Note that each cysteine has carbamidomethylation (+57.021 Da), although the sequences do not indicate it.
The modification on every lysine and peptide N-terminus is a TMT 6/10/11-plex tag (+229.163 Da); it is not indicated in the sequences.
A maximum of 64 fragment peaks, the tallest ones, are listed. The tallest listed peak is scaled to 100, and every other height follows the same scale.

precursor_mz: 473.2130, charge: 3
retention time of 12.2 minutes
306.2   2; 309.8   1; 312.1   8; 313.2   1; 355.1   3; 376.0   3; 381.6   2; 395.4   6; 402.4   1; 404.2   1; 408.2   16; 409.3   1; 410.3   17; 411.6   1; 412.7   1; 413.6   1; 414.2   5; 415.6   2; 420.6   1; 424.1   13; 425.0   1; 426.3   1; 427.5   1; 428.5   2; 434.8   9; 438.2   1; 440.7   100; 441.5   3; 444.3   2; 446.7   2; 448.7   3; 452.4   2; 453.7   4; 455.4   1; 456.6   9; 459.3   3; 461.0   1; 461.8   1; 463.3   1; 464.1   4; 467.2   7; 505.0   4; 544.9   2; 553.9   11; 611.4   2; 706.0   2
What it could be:
1) HLCS[+79.9663]PSDHR (prob. 0.98)
Modified residues: phosphorylation on S4; Molecular formula: C52[13C]4H90N18[15N]O20PS; Monoisotopic mass: 1416.6172 Da; Mass error: -0.0 ppm; Backbone bonds with an ion: 2 of 8; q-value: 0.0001; Protein match: Serine/arginine-rich splicing factor 12 (Srsf12, Q8C8K3); Taxon: Mus musculus; Precursor neutral mass: 1416.617 Da; Order not fixed by the main ion series: H1-S4, P5-D7, H8-R9
Explained peaks: 312.1: y2, 355.1: b4-H3PO4++, 440.7: p-H3PO4+++, 505.0: b7-H3PO4++, 553.9: b7++, 611.4: y5

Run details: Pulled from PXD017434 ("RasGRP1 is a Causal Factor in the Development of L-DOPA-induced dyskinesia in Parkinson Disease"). Sample source (organism): Mus musculus. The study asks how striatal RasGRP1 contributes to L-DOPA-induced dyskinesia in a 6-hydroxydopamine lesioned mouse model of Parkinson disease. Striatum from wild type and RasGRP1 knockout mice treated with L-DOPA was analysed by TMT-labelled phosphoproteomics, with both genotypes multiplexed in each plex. Experimental condition: material: striatum; treatment: L-DOPA; extract: phosphopeptide enrichment (Fe-NTA). Protease for the digest: trypsin. The instrument was Orbitrap Fusion, and the fragmentation method was CID. Fragments were measured at unit resolution, so match them within 0.5 m/z.